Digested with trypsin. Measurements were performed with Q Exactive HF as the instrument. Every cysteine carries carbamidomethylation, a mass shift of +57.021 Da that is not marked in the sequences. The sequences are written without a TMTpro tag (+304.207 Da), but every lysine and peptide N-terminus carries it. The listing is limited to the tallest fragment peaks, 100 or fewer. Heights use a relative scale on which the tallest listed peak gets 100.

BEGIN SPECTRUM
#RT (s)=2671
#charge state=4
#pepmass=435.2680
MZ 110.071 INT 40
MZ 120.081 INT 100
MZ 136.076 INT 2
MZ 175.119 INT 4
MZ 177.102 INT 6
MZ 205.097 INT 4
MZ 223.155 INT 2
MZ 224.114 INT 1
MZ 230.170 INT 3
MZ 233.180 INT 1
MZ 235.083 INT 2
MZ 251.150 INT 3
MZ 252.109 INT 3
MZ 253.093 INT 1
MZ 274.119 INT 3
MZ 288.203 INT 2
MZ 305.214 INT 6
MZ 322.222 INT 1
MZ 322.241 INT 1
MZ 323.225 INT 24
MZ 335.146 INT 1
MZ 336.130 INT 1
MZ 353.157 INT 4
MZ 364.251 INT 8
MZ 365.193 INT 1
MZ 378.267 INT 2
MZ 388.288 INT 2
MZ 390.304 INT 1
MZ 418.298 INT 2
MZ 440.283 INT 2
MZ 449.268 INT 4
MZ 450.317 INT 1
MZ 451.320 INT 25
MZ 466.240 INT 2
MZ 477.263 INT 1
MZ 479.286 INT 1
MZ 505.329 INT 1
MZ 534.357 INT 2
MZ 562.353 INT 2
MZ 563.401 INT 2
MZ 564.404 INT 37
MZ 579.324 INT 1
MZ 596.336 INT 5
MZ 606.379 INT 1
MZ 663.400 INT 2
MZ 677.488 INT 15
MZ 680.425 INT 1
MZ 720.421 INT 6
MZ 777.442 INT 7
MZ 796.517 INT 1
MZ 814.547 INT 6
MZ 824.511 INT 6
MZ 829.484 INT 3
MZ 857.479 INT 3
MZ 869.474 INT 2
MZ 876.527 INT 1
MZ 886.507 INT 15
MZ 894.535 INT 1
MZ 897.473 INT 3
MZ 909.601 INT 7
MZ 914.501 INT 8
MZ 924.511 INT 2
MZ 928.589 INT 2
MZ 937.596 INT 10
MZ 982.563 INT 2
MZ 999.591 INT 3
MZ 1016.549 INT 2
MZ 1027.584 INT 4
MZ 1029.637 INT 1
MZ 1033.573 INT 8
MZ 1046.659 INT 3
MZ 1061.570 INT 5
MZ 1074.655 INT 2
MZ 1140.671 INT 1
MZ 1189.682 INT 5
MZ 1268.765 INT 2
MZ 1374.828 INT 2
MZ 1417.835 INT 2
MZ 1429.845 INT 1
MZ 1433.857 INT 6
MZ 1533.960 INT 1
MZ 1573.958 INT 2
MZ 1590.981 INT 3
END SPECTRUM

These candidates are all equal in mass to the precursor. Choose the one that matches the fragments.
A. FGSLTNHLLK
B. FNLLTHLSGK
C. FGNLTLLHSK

The answer is A. A count of matched b and y ions gives 9 for A, 1 for B and 1 for C.

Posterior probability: 0.99
Peak identities: Imm-H = 110.071 | Imm-F = 120.081 | int. HL-CO = 223.155 | int. NH-CO = 224.114 | int. HL = 251.150 | int. NH = 252.109 | intact tag = 305.214 | int. TNH-H2O = 335.146 | int. TNH = 353.157 | int. NHL = 365.193 | y(1) = 451.320 | int. LTNH = 466.240 | y(2) = 564.404 | b(3) = 596.336 | y(8)-H2O 2+ = 606.379 | y(3) = 677.488 | y(4) = 814.547 | b(6) = 924.511 | y(5) = 928.589 | y(6) = 1029.637 | a(7) = 1033.573 | b(7) = 1061.570 | y(9)-H2O = 1268.765